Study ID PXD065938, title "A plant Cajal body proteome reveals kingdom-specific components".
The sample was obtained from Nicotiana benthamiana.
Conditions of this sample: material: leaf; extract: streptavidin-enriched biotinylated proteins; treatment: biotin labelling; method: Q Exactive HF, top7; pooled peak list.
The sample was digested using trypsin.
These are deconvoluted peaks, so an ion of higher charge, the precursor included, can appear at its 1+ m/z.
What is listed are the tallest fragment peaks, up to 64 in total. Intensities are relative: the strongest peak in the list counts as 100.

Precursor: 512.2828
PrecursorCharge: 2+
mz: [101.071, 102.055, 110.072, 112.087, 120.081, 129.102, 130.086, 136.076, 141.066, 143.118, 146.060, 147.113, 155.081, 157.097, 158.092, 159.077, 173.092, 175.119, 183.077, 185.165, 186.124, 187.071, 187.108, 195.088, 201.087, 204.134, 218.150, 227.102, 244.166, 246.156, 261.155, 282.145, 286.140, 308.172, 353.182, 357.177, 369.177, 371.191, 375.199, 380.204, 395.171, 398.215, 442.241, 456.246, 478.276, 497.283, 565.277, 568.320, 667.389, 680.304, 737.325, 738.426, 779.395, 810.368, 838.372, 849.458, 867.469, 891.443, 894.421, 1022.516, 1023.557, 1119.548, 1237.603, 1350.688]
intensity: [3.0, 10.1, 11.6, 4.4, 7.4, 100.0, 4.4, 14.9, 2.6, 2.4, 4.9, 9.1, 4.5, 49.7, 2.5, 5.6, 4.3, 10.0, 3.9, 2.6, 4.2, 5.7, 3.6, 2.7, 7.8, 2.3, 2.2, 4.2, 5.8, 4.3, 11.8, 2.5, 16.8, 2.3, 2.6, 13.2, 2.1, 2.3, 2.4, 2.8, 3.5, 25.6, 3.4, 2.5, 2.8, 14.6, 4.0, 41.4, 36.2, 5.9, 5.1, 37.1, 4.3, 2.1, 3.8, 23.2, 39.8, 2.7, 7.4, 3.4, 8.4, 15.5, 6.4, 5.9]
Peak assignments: y1+ +K 147.113; y2+ +G 204.134; y3+ +G 261.155; y4+ +H 398.215; y5+ +V 497.283; y6+ +A 568.320; y7+ +V 667.389; y8+ +A 738.426; y9+ +E 867.469; b2+ +GV 157.097; b3+ +E 286.140; b4+ +A 357.177; b5+ +V 456.246; y1-NH3+ 130.086; y2-H2O+ 186.124; y2-NH3+ 187.108; y4-H2O+ 380.204; y9-H2O+ 849.458; a2+ 129.102; prec+ 1023.557; EA-CO internal 173.092; EA-H2O internal 183.077; HG internal 195.088; EA internal 201.087; AVH internal 308.172; EAVA internal 371.191; imm E 102.055; imm H 110.072
Match: GVEAVAVHGGK, 99%
Mods: none
Formula: C44H74N14O14
Monoisotopic mass: 1022.5509 Da
Precursor error: +0.2 ppm
Share of listed intensity explained: 74%
Cleavages seen: 9 of 10
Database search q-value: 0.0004
Precursor neutral mass: 1022.551 Da